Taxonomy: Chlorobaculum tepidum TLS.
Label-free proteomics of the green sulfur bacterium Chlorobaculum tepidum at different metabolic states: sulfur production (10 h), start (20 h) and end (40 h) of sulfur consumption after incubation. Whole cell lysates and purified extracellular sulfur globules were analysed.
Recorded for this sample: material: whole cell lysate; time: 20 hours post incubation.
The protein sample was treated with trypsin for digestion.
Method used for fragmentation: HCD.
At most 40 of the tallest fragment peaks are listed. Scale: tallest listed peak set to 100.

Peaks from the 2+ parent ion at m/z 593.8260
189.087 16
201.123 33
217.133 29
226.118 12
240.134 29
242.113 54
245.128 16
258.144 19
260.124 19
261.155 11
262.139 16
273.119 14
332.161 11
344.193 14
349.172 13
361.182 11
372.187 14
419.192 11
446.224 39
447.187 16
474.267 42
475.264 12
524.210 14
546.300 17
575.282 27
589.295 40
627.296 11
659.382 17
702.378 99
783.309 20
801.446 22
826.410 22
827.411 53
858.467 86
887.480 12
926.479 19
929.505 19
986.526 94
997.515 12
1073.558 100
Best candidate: ISGAGVLDLADR
Confidence: secure, 99%
Theoretical neutral mass: 1185.6354 Da | Error: +1.8 ppm | Matched intensity: 53% | Backbone bonds with an ion: 9 of 11 | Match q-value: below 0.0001 | From protein: tRNA modification GTPase MnmE (mnmE, Q8KAS1) | Organism: Chlorobaculum tepidum | Residues whose order the peaks leave open: A10-R12
Matched peaks:
y11	1073.558
y6	702.378
y10	986.526
y8	858.467
y4	474.267
y5	589.295
b2	201.123
b3-H2O	240.134
y7	801.446
y9	929.505
b3	258.144
y2-NH3	273.119
y3	361.182